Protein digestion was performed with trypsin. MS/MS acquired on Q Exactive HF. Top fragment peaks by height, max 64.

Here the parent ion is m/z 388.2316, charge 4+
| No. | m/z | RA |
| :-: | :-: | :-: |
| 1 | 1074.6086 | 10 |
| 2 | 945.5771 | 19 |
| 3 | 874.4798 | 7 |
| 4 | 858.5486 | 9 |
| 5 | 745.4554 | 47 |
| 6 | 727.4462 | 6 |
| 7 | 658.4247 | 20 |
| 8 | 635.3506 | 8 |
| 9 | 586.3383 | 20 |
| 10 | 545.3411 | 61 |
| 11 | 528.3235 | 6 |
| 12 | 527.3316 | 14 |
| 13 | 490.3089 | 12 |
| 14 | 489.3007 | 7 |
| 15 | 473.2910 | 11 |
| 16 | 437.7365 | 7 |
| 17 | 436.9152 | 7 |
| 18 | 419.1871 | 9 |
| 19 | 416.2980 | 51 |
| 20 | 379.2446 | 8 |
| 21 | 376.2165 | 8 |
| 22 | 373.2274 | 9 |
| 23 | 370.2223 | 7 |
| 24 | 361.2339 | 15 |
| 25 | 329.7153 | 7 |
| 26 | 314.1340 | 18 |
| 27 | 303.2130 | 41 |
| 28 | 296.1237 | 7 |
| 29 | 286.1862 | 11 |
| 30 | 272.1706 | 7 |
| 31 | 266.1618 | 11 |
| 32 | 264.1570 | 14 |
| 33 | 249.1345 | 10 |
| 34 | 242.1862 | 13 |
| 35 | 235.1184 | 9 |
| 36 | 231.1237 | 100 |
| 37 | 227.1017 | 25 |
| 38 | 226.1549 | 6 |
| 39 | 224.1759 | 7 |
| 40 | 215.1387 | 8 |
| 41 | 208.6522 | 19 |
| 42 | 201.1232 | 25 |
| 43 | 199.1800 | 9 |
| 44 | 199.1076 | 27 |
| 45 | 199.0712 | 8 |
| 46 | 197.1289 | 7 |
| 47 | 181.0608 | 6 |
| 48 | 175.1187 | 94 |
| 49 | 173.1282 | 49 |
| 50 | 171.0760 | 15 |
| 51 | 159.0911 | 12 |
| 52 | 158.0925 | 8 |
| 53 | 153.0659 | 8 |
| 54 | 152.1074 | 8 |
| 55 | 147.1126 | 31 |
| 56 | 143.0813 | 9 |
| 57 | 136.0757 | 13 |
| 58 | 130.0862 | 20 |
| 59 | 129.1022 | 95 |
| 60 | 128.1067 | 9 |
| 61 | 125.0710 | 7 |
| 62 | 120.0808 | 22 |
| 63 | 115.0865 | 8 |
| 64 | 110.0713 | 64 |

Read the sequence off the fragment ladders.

The neutral mass of the precursor (m/z 388.2316, 4+) is 1548.897 Da.

The y-ion series, read from the C-terminus, with a start of 19.018 (water plus a proton):
y1 175.1187: +156.1009 = R
y2 303.2130: +128.0943 = K
y3 416.2980: +113.0850 = L/I
y4 545.3411: +129.0431 = E
y5 658.4247: +113.0836 = L/I
y6 745.4554: +87.0307 = S
y7 858.5486: +113.0932 = L/I
y8 945.5771: +87.0285 = S
y9 1074.6086: +129.0315 = E
The last y ion falls 475.30 short of MH+, which corresponds to an unread stretch

Take a proton (1.007) as the start and read the b series from the N-terminus:
b2 242.1862: +241.1789 = maybe K + L/I; order not shown
b3 379.2446: +137.0584 = H

Given the precursor mass, the b ion at 379.2446 and the y ion at 1074.6086 break bonds that are 97.06 apart: P

From these steps alone: [gap 241.1789]HPESLSLELKR. I and L are not distinguished.

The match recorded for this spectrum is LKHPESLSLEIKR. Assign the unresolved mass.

Gap 241.1789 -> LK (241.179)
Peptide mass: 1548.899 Da (calculated).

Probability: 98%
Labelled peaks: 110.07 is imm. H; 158.09 is y1-NH3; 173.13 is SL-CO internal; 175.12 is y1; 199.11 is PE-CO internal; 201.12 is SL internal; 208.65 is y3 2+; 224.18 is b2-H2O; 227.10 is PE internal; 235.12 is HP internal; 242.19 is b2; 266.16 is KH internal; 286.19 is y2-NH3; 296.12 is PES-H2O internal; 303.21 is y2; 314.13 is PES internal; 329.72 is y5 2+; 361.23 is b3-H2O; 373.23 is y6 2+; 379.24 is b3; 416.30 is y3; 436.92 is y11 3+; 473.29 is y8 2+; 527.33 is y4-H2O; 545.34 is y4; 586.34 is y10 2+; 658.42 is y5; 727.45 is y6-H2O; 745.46 is y6; 858.55 is y7; 874.48 is b8-H2O; 945.58 is y8; 1074.61 is y9